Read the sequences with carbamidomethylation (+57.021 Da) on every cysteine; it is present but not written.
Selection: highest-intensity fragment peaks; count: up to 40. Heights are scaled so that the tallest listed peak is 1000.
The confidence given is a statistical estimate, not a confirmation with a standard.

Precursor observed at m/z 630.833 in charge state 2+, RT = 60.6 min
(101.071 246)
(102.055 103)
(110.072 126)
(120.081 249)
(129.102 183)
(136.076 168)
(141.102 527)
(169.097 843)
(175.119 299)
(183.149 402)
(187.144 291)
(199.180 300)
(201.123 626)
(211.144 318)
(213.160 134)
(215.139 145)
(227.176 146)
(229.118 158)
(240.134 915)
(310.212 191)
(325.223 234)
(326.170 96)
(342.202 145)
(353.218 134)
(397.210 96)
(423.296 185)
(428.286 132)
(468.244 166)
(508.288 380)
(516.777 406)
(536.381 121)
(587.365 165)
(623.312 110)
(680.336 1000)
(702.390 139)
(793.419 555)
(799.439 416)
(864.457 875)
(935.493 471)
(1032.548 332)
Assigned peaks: imm. Y (136.08), internal PA-28 (141.10), internal PA (169.10), y1 (175.12), internal LP-28 (183.15), a2 (201.12), internal LP (211.14), b2 (229.12), internal PAA (240.13), b3 (326.17), internal LPAA (353.22), b4 (397.21), b5 (468.24), y4 (508.29), y10(2+) (516.78), y5 (623.31), y6 (680.34), y7 (793.42), y8 (864.46), y9 (935.49), y10 (1032.55)
Possible sequences:
#1 DLPAAIGDAYVR (prob. 99%)
Monoisotopic mass: 1259.6510 Da
Matched intensity: 71%
Cleavages seen: 8 of 11
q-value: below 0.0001
From protein: Phosphoglucomutase/phosphomannomutase (MXAN_5717, Q1D0G8)
Position in protein: 206-217
Species: Myxococcus xanthus
Order not shown by the fragments: D1-L2, A9-V11

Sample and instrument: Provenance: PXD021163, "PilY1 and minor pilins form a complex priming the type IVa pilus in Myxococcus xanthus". Sampled organism(s): Myxococcus xanthus DK 1622. Recorded for this sample: strain: DK1622 derivative. For digestion, trypsin was used. These spectra were measured on Q Exactive.